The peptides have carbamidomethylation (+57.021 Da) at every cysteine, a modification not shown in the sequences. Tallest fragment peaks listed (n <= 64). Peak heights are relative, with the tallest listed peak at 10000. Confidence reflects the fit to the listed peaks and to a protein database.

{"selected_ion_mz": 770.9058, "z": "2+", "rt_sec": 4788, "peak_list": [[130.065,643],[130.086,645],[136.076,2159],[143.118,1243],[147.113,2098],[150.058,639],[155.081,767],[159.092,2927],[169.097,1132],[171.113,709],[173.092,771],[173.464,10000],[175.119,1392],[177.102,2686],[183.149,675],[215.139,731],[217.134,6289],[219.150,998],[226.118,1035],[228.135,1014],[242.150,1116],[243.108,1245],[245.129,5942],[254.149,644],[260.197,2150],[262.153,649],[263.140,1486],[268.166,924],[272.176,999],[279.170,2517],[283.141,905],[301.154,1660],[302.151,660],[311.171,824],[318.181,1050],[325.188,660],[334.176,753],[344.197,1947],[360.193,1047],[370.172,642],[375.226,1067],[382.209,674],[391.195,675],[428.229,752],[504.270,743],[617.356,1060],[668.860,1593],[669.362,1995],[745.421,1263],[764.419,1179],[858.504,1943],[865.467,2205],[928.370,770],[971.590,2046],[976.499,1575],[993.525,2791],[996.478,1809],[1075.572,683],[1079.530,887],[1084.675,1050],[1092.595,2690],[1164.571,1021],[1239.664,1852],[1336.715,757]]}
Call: GFPFVQTFLEDIK (confident)
Theoretical neutral mass: 1539.7973 Da; Share of listed intensity explained: 31%; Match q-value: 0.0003; Order taken from the database: G1-F2
Peak assignments: 993.525 [y8] | 1092.595 [y9] | 177.102 [a2] | 865.467 [y7] | 260.197 [y2] | 147.113 [y1] | 669.362 [y11++ M+1] | 344.197 [int(PFV)] | 1239.664 [y10] | 668.860 [y11++] | 976.499 [y8-NH3] | 764.419 [y6] | 375.226 [y3] | 617.356 [y5] | 1336.715 [y11] | 504.270 [y4] | 1075.572 [y9-NH3] | 302.151 [b3] | 130.086 [y1-NH3]

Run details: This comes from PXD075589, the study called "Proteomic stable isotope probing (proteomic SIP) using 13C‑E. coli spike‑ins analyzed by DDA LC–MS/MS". The sample: organism: mouse gut microbiome with Escherichia coli spike-in; material: feces peptides spiked with E. coli peptides; treatment: 13C-labeled E. coli peptide spike-in; dose: 2 atom% 13C. The digest was prepared with trypsin. The instrument was Orbitrap Fusion, and the fragmentation method was HCD.